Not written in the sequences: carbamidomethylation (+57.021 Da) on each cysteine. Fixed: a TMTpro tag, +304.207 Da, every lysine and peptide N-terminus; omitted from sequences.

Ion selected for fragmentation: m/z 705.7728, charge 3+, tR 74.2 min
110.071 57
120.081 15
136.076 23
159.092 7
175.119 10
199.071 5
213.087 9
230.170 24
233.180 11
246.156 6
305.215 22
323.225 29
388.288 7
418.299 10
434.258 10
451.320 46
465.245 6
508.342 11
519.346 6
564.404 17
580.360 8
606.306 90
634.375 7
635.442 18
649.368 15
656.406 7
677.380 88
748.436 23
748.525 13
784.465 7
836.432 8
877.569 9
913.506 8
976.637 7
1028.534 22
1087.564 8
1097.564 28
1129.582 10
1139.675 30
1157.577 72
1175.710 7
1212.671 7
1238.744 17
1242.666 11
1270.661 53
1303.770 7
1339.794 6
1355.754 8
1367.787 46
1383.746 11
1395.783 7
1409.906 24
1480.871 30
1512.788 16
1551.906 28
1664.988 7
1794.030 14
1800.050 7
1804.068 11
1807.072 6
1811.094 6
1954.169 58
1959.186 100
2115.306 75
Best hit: CKLEVELALK
Chance of being right: 99%
Other possibilities: nothing close
Modifications: only the fixed ones
Formula: C77[13C]21H170N16[15N]6O25S
Theoretical neutral mass: 2114.2955 Da
Mass error: +0.5 ppm
Explained intensity: 28%
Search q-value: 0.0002
Source protein: RB1-inducible coiled-coil protein 1 (Rb1cc1, D3ZHK4)
Residues the ladder does not order: K2-E4
Peak assignments:
110.071 57 unknown
120.081 15 unknown
136.076 23 unknown
159.092 7 unknown
175.119 10 unknown
199.071 5 unknown
213.087 9 unknown
230.170 24 unknown
233.180 11 unknown
246.156 6 unknown
305.215 22 whole tag
323.225 29 unknown
388.288 7 unknown
418.299 10 unknown
434.258 10 unknown
451.320 46 y1
465.245 6 b1
508.342 11 unknown
519.346 6 unknown
564.404 17 y2
580.360 8 unknown
606.306 90 unknown
634.375 7 unknown
635.442 18 y3
649.368 15 unknown
656.406 7 unknown
677.380 88 unknown
748.436 23 unknown
748.525 13 y4
784.465 7 unknown
836.432 8 unknown
877.569 9 y5
913.506 8 unknown
976.637 7 y6
1028.534 22 unknown
1087.564 8 unknown
1097.564 28 unknown
1129.582 10 unknown
1139.675 30 b4
1157.577 72 unknown
1175.710 7 unknown
1212.671 7 unknown
1238.744 17 b5
1242.666 11 unknown
1270.661 53 unknown
1303.770 7 unknown
1339.794 6 a6
1355.754 8 unknown
1367.787 46 b6
1383.746 11 unknown
1395.783 7 unknown
1409.906 24 unknown
1480.871 30 b7
1512.788 16 unknown
1551.906 28 b8
1664.988 7 b9
1794.030 14 unknown
1800.050 7 unknown
1804.068 11 unknown
1807.072 6 unknown
1811.094 6 unknown
1954.169 58 unknown
1959.186 100 unknown
2115.306 75 precursor

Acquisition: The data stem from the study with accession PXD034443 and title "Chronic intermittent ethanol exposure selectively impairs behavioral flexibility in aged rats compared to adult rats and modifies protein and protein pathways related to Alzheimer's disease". The biological source of the sample is Rattus norvegicus. The protease here was trypsin. Spectrometer: Q Exactive HF.